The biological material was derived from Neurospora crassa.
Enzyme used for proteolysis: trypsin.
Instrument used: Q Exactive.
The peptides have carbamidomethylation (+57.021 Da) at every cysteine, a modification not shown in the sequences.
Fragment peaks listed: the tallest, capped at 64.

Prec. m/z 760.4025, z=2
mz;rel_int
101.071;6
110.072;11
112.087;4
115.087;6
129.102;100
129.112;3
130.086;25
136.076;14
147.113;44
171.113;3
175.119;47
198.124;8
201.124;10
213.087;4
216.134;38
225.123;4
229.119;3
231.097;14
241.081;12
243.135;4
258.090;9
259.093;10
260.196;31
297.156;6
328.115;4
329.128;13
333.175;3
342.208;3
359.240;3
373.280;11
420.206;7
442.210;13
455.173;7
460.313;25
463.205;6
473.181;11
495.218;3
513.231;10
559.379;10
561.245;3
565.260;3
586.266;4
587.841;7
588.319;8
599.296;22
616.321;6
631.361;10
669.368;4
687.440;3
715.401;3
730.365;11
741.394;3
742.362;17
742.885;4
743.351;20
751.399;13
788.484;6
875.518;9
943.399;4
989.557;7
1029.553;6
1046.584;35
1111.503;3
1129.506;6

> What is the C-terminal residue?
Lysine, i.e. K.

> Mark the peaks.
147.113 y1 +K, 260.196 y2 +I, 373.280 y3 +L, 460.313 y4 +S, 559.379 y5 +V, 687.440 y6 +Q, 788.484 y7 +T, 875.518 y8 +S, 989.557 y9 +N, 1046.584 y10 +G, 587.841 y11++ +K, 631.361 y12++ +S, 259.093 b2 +EE, 129.102 y1-H2O, 130.086 y1-NH3, 1029.553 y10-NH3, 241.081 b2-H2O, 328.115 b3-H2O, 513.231 b5-H2O, 943.399 b9-H2O, 1129.506 b11-H2O, 565.260 b11-H2O++, 231.097 a2, 751.399 prec-H2O++, 198.124 int SK-H2O, 201.124 int SL, 216.134 int SK, 101.071 immonium Q

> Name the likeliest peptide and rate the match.
EESKGNSTQVSLIK
Certainty: very strong
Other candidates: none found

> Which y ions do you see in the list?
y1, y2, y3, y4, y5, y6, y7, y8, y9, y10, y11 and y12.